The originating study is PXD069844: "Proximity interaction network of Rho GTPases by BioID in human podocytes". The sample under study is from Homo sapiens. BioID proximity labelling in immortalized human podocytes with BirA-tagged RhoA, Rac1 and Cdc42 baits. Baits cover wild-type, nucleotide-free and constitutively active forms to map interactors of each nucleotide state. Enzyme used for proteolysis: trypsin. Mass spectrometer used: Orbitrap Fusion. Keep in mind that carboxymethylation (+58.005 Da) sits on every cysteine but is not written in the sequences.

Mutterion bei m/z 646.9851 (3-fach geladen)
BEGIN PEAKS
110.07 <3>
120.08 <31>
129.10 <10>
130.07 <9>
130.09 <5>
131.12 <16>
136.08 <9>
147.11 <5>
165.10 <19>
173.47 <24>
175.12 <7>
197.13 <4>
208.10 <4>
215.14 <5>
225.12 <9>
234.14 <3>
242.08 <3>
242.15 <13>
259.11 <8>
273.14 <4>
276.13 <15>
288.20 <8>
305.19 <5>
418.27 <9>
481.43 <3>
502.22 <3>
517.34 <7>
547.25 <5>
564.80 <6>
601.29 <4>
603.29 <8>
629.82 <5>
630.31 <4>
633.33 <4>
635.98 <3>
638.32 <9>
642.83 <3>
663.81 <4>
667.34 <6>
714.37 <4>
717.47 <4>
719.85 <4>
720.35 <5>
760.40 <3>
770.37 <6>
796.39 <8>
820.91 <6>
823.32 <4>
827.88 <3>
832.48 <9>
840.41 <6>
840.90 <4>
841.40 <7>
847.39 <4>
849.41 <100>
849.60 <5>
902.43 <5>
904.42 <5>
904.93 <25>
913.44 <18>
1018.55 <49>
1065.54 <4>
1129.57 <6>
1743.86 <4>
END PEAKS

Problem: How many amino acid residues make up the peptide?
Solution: 16 residues in total.

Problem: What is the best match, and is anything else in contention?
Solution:
1. LQGTTIREEDEYSELR: 99%

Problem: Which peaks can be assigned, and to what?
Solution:
136.08	imm(Y)
175.12	y1
225.12	b2-NH3
242.15	b2
288.20	y2
667.34	y5
719.85	y11++
720.35	y11++ 13C
770.37	y12++
796.39	y6
820.91	y13++
840.41	y14-H2O++
840.90	y14-NH3++
841.40	y14-NH3++ 13C
849.41	y14++
904.42	y15-H2O++
904.93	y15-NH3++
913.44	y15++

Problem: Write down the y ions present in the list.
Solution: y1, y2, y5, y6, y11, y12, y13, y14 and y15.

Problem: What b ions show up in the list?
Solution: b2.

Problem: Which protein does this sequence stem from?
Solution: Colorectal mutant cancer protein (MCC, P23508), residues 99 to 114.